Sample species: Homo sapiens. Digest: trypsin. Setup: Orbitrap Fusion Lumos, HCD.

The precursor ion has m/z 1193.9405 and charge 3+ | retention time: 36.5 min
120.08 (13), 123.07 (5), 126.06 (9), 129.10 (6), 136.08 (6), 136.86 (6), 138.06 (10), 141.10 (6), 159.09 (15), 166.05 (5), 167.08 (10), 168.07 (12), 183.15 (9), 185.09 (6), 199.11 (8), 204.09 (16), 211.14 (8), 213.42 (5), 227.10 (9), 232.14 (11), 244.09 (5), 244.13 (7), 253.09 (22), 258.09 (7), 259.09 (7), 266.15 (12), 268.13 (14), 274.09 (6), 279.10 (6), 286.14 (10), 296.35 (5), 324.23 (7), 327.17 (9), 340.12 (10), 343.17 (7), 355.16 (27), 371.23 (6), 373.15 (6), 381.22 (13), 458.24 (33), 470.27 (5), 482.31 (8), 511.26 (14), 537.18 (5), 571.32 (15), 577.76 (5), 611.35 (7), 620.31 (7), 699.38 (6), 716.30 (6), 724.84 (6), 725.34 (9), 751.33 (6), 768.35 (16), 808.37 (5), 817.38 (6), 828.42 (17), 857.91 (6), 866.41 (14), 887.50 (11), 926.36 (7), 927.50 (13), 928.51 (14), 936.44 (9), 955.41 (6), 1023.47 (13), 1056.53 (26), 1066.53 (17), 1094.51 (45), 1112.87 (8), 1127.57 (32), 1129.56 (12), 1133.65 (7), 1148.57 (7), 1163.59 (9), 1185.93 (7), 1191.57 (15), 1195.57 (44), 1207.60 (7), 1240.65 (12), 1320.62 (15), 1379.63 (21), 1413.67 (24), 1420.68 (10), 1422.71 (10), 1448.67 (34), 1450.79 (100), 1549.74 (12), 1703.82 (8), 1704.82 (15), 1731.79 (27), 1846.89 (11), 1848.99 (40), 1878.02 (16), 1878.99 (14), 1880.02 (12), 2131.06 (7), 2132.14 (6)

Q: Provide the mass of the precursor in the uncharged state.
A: 3578.800 Da, from (m/z − 1.00728) × 3.

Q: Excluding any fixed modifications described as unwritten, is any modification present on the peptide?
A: Yes, the peptide carries carbamidomethylation on C7.

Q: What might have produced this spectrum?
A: ARDPAPC[Carbamidomethyl]PASAPEQPSVPTSLPLIAEVEQLPEGR (99%)

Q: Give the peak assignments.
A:
1450.79,y13
1094.51,b11
1848.99,y17
1448.67,b14
458.24,y4
1127.57,y10
355.16,PEQ internal
1731.79,b17
1056.53,y9
828.42,y7
768.35,b7
1191.57,b12
1320.62,b13
571.32,y5
1704.82,a17 13C
928.51,y8 13C
511.26,b5
866.41,b17(2+)
1023.47,b10
381.22,PSVP internal
927.50,y8
266.15,PAP internal
1240.65,y11
232.14,y2
167.08,PS-H2O internal
725.34,b14(2+) 13C
227.10,PE internal
327.17,PASA internal
183.15,LP-CO internal
936.44,b9
211.14,LP internal
1703.82,a17
199.11,PT internal
324.23,LPL internal
258.09,PC[Carbamidomethyl] internal
343.17,b3
699.38,y6
2132.14,y20
185.09,PS internal
724.84,b14(2+)
751.33,b7-NH3
857.91,b17-NH3(2+)
808.37,b16-NH3(2+)

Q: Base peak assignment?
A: The ion at m/z 1450.79 is y13, corresponding to the last 13 residues (PLIAEVEQLPEGR), charge 1+.